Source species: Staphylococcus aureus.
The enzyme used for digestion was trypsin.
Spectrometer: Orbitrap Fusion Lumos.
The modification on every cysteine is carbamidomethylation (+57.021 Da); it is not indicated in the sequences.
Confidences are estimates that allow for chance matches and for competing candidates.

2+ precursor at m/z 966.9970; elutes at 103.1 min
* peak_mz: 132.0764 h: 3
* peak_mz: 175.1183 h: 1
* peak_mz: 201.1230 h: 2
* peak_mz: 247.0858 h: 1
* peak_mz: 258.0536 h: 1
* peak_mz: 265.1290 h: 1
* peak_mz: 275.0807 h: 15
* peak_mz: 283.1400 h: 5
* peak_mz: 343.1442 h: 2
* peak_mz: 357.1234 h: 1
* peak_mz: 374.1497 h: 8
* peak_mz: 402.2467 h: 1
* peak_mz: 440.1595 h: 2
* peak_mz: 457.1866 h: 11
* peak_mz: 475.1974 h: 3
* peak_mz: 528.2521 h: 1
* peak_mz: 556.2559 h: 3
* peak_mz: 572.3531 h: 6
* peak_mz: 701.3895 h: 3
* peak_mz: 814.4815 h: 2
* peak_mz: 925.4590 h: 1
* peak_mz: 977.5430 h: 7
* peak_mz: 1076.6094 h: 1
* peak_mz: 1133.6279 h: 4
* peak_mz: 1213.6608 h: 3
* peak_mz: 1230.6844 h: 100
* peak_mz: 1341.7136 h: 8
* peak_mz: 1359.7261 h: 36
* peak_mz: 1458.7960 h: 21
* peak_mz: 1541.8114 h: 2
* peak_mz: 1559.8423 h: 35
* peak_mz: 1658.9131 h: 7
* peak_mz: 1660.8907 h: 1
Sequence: NCVTVEPGVYIEGLGGIR 99%
PTMs: only the fixed ones | Elemental formula: C84H137N23O27S | Monoisotopic mass: 1931.9775 Da | Bond coverage: 13 of 17 | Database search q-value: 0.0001 | Observed mass: 1931.979 Da | Stretches of unproven order: N1-C2, G13-L14, G15-I17
Peak assignments: {"175.1183": "y1", "402.2467": "y4", "572.3531": "y6", "701.3895": "y7", "814.4815": "y8", "977.5430": "y9", "1076.6094": "y10", "1133.6279": "y11", "1230.6844": "y12", "1359.7261": "y13", "1458.7960": "y14", "1559.8423": "y15", "1658.9131": "y16", "275.0807": "b2", "374.1497": "b3", "475.1974": "b4", "1213.6608": "y12-17", "1341.7136": "y13-18", "258.0536": "b2-17", "357.1234": "b3-17", "457.1866": "b4-18", "556.2559": "b5-18", "247.0858": "a2", "201.1230": "int. VT"}